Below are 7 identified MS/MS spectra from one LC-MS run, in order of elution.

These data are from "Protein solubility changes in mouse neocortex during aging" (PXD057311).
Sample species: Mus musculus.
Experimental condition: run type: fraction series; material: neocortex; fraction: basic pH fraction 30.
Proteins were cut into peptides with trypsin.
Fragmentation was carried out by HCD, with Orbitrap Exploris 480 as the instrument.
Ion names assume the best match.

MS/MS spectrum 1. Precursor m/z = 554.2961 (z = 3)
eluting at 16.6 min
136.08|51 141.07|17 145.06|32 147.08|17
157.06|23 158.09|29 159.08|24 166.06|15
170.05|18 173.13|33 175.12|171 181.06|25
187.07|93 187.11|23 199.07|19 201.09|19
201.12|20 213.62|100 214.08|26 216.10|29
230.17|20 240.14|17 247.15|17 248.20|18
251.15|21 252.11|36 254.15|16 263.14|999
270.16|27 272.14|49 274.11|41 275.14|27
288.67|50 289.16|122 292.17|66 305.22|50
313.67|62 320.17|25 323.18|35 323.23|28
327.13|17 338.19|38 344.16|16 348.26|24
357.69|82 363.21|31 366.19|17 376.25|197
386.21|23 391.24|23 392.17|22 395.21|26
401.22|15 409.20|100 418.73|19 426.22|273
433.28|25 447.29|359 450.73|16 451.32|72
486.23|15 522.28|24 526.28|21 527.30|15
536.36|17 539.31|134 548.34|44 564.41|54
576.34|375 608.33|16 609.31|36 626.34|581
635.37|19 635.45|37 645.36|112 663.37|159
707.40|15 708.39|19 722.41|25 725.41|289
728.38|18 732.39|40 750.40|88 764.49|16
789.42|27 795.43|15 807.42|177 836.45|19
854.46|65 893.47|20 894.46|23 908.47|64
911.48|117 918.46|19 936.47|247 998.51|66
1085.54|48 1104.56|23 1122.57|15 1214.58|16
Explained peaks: y1 +R (175.12) | y2 +N (289.16) | y3 +H (426.22) | y3^2+ (213.62) | y4 +I (539.31) | y4^2+ (270.16) | y5 +S (626.34) | y5^2+ (313.67) | y6 +V (725.41) | y6^2+ (363.21) | y7 +E (854.46) | y8 +G (911.48) | y9 +S (998.51) | y10 +S (1085.54) | y11 +E (1214.58) | b1 +(+304.21)-A (376.25) | b2 +A (447.29) | b3 +E (576.34) | b4 +S (663.37) | b5 +S (750.40) | b6 +G (807.42) | b7 +E (936.47) | b9 +VS (1122.57) | y1-NH3 (158.09) | y2-NH3 (272.14) | y3-NH3 (409.20) | y4-NH3 (522.28) | y5-H2O (608.33) | y5-NH3 (609.31) | y6-H2O (707.40) | y6-NH3 (708.39) | y7-H2O (836.45) | y7-H2O^2+ (418.73) | y8-H2O (893.47) | y8-NH3 (894.46) | b4-H2O (645.36) | b5-H2O (732.39) | b6-H2O (789.42) | b7-H2O (918.46) | b9-H2O (1104.56) | a1 (348.26) | a3 (548.34) | a4 (635.37) | a5 (722.41) | a7 (908.47) | internal SG (145.06) | internal GE-CO (159.08) | internal SI-CO (173.13) | internal GE (187.07) | internal VS (187.11) | internal AE (201.09) | internal SI (201.12) | internal IH (251.15) | internal HN (252.11) | internal SGE (274.11) | internal SIH-H2O (320.17) | internal SIH (338.19) | tag ion (305.22)
Peptide call: (+304.21)-AAESSGEVSIHNR (0.99)
Calculated mass: 1659.8501 Da | Precursor error: +9.8 ppm | Protein match: IQ motif and SEC7 domain-containing protein 3 (Iqsec3, Q3TES0) | Organism: Mus musculus | Order not shown by the fragments: none

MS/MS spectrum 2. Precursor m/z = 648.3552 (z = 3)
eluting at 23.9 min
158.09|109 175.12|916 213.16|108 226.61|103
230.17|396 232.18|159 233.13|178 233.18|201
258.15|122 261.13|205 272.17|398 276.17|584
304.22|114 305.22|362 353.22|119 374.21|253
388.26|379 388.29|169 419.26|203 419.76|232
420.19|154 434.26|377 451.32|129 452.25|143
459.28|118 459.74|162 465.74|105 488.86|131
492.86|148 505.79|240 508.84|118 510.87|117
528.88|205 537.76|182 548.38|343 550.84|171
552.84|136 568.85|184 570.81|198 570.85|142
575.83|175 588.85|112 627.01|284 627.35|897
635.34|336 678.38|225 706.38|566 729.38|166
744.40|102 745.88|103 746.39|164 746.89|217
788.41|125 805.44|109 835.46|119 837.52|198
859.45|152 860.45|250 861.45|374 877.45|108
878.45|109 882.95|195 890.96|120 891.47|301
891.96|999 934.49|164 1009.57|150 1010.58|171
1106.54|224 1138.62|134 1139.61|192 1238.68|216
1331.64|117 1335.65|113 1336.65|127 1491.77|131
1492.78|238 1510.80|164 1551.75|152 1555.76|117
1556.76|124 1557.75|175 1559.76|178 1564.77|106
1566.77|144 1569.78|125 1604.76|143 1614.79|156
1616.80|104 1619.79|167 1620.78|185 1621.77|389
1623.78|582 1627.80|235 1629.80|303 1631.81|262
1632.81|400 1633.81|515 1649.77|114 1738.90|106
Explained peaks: y1 +R (175.12) | y2 +T (276.17) | y4 +K(+304.21)E (837.52) | y4^2+ (419.26) | y6 +GD (1009.57) | y7 +E (1138.62) | b1 +(+304.21)-E (434.26) | b3 +SN (635.34) | b4 +A (706.38) | b5 +V (805.44) | b6 +E (934.49) | b8 +GD (1106.54) | y1-NH3 (158.09) | y11-NH3 (1492.78) | y11-NH3^2+ (746.89) | b5-NH3 (788.41) | a4 (678.38) | tag ion (305.22) | y6 13C (1010.58)
Peptide call: (+304.21)-ESNAVEGDK(+304.21)ETR (0.99)
Calculated mass: 1942.0253 Da | Precursor error: +9.5 ppm | Protein match: Voltage-dependent N-type calcium channel subunit alpha-1B (Cacna1b, O55017) | Organism: Mus musculus | Order not shown by the fragments: S2-N3, G7-D8, K9-E10

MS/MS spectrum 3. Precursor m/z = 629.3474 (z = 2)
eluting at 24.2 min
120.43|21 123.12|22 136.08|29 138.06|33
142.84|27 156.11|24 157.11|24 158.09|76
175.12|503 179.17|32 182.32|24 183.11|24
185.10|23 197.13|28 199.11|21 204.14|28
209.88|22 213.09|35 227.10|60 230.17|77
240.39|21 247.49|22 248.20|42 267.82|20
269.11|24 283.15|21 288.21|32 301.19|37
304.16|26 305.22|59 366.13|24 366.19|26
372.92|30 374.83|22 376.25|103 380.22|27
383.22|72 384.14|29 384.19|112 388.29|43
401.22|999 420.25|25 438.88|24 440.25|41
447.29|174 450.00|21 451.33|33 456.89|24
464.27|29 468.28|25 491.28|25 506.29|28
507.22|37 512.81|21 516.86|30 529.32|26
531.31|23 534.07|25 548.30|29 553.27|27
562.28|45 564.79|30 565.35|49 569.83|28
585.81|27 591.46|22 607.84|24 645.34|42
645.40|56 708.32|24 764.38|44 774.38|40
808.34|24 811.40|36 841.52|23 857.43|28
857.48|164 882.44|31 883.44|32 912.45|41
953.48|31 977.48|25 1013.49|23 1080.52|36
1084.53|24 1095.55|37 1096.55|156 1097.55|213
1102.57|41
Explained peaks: y1 +R (175.12) | y2 +E (304.16) | y3 +P (401.22) | y7 (811.40) | y8 +A (882.44) | b1 +(+304.21)-A (376.25) | b2 +A (447.29) | b4 +PT (645.40) | b6 +PD (857.48) | y1-H2O (157.11) | y1-NH3 (158.09) | y3-NH3 (384.19) | internal PT (199.11) | internal PD (213.09) | internal PE (227.10) | tag ion (305.22) | y8 13C (883.44)
Peptide call: (+304.21)-AAPTPDPER (0.95)
Calculated mass: 1256.6686 Da | Precursor error: +9.3 ppm | Protein match: U7 snRNA-associated Sm-like protein LSm11 (Lsm11, Q8BUV6) | Organism: Mus musculus | Order not shown by the fragments: P3-T4, P5-D6

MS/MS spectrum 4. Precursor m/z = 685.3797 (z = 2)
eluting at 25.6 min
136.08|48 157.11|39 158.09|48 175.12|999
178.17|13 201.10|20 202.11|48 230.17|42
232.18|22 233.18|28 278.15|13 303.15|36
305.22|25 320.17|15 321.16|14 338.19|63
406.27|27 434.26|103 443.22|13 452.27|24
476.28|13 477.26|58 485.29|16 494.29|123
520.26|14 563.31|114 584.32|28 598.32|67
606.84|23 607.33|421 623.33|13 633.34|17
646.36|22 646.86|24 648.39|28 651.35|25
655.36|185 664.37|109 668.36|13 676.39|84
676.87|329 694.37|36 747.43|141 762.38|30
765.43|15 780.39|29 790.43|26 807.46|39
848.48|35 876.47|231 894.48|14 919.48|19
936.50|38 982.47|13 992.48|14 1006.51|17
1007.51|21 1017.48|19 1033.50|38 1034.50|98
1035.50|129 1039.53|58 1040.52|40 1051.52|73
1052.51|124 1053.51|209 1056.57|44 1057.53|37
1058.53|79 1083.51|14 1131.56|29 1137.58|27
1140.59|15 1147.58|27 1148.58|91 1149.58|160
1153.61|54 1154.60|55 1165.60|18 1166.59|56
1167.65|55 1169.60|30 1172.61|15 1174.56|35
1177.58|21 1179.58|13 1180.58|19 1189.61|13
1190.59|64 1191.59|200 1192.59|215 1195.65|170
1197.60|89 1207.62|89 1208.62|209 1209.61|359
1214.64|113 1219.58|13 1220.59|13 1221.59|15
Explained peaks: y1 +R (175.12) | y3 +YR (494.29) | y4 +E (623.33) | y5 +A (694.37) | y6 +I (807.46) | y7 +E (936.50) | b1 +(+304.21)-E (434.26) | b2 +E (563.31) | b3 +I (676.39) | b4 +A (747.43) | b5 +E (876.47) | b6 +Y (1039.53) | b7 +R (1195.65) | b7^2+ (598.32) | y1-H2O (157.11) | y1-NH3 (158.09) | y3-H2O (476.28) | y3-NH3 (477.26) | y6-NH3 (790.43) | y7-NH3 (919.48) | a1 (406.27) | a3 (648.39) | a5 (848.48) | a7 (1167.65) | p-NH3^2+ (676.87) | internal EIAE (443.22) | internal AEYR (520.26) | imm Y (136.08) | tag ion (305.22)
Peptide call: (+304.21)-EEIAEYRR (0.99)
Calculated mass: 1368.7322 Da | Precursor error: +9.2 ppm | Protein match: Neurofilament medium polypeptide (Nefm, P08553) | Organism: Mus musculus | Order not shown by the fragments: none

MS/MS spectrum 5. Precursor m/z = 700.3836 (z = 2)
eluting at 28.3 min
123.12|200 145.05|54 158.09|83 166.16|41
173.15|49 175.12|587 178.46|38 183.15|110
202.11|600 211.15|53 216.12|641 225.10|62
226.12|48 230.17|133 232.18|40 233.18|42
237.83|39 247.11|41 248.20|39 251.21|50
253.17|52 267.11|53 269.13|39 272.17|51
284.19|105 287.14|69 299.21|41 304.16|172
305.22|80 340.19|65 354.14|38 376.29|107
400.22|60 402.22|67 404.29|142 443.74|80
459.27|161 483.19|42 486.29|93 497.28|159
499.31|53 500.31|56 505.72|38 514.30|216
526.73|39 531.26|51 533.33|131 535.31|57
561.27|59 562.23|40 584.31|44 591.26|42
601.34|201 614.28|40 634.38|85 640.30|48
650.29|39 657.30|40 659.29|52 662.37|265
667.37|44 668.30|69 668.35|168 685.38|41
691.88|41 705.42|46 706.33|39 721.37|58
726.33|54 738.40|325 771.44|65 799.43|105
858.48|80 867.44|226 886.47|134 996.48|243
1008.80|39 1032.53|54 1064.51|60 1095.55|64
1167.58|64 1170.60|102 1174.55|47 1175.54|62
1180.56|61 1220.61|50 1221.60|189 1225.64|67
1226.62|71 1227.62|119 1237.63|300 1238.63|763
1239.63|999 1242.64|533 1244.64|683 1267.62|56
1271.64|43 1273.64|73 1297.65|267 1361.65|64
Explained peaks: y1 +R (175.12) | y2 +E (304.16) | y4 +PL (514.30) | y5 +S (601.34) | y6 +H (738.40) | y7 +E (867.44) | y8 +E (996.48) | b1 +(+304.21)-V (404.29) | b2 +E (533.33) | b3 +E (662.37) | b4 +H (799.43) | b4^2+ (400.22) | b5 +S (886.47) | b5^2+ (443.74) | b8 +PLE (1225.64) | y1-NH3 (158.09) | y2-NH3 (287.14) | y4-NH3 (497.28) | y5-NH3 (584.31) | y6-NH3 (721.37) | a1 (376.29) | a3 (634.38) | a4 (771.44) | a5 (858.48) | internal PLE (340.19) | internal EHS (354.14) | internal EEHS (483.19) | tag ion (305.22)
Peptide call: (+304.21)-VEEHSPLER (0.99)
Calculated mass: 1398.7428 Da | Precursor error: +7.0 ppm | Protein match: Voltage-dependent L-type calcium channel subunit beta-3 (Cacnb3, P54285) | Organism: Mus musculus | Order not shown by the fragments: P6-L7

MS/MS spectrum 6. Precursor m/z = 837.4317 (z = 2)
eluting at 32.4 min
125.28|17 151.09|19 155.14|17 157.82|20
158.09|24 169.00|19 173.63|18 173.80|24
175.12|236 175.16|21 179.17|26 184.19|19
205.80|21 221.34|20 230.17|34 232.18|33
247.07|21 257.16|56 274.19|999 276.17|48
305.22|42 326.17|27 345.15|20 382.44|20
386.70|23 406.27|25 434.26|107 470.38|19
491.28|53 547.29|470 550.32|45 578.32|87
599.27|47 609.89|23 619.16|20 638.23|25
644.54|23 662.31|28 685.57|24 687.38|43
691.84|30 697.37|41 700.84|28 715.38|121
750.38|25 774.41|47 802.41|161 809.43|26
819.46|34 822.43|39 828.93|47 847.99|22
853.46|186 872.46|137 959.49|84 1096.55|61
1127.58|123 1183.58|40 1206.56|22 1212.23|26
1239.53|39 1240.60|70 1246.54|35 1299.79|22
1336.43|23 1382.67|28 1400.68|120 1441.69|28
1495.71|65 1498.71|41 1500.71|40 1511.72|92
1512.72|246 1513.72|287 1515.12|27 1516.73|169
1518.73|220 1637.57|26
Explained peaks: y1 +R (175.12) | y2 +V (274.19) | y5 +SAD (547.29) | y6 +D (662.31) | y8 +PL (872.46) | y9 +S (959.49) | y10 +H (1096.55) | y11 +S (1183.58) | y12 +G (1240.60) | b1 +(+304.21)-E (434.26) | b2 +G (491.28) | b3 +S (578.32) | b4 +H (715.38) | b5 +S (802.41) | b8 +PLD (1127.58) | b11 +SAD (1400.68) | b11^2+ (700.84) | b12^2+ +V (750.38) | y1-NH3 (158.09) | y2-NH3 (257.16) | b4-H2O (697.37) | b11-H2O (1382.67) | b11-H2O^2+ (691.84) | a1 (406.27) | a3 (550.32) | a4 (687.38) | a5 (774.41) | p-NH3^2+ (828.93) | internal PLD (326.17) | internal PLDSAD (599.27) | tag ion (305.22)
Peptide call: (+304.21)-EGSHSPLDSADVR (0.99)
Calculated mass: 1672.8341 Da | Precursor error: +8.8 ppm | Protein match: G-protein-signaling modulator 1 (Gpsm1, Q6IR34) | Organism: Mus musculus | Order not shown by the fragments: P6-L7, S9-D11

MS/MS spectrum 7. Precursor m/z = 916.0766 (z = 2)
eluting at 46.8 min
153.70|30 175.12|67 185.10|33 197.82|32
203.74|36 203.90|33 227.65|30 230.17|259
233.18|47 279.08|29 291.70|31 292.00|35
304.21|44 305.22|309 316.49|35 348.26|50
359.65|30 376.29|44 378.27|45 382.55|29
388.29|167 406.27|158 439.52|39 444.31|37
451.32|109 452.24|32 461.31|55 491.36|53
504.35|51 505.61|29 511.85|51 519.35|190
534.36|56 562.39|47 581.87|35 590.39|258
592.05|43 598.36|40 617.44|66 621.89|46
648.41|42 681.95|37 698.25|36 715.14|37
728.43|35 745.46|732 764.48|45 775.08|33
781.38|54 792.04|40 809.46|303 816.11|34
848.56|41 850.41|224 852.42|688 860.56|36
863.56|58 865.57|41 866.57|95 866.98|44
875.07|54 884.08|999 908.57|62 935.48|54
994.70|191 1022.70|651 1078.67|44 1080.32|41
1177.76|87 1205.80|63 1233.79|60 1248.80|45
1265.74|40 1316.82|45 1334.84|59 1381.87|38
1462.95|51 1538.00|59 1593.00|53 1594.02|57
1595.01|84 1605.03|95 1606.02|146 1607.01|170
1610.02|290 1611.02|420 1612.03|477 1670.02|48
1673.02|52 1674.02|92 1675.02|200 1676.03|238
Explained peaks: y1 +K(+304.21) (451.32) | y2 +M(+15.99) (598.36) | y4 +PN (809.46) | b1 +(+304.21)-T (406.27) | b2 +L (519.35) | b3 +A (590.39) | b4 +K(+304.21) (1022.70) | b4^2+ (511.85) | b6 +PN (1233.79) | y2-CH4SO (534.36) | y3-CH4SO (648.41) | y4-CH4SO (745.46) | y5-CH4SO (1177.76) | y6-CH4SO (1248.80) | a1 (378.27) | a2 (491.36) | a3 (562.39) | a4 (994.70) | a6 (1205.80) | p-CH4SO^2+ (884.08) | tag ion (305.22)
Peptide call: (+304.21)-TLAK(+304.21)PNM(+15.99)K(+304.21) (0.99)
Calculated mass: 1830.1219 Da | Precursor error: +9.2 ppm | Protein match: Trifunctional enzyme subunit beta, mitochondrial (Hadhb, Q99JY0) | Organism: Mus musculus | Order not shown by the fragments: P5-N6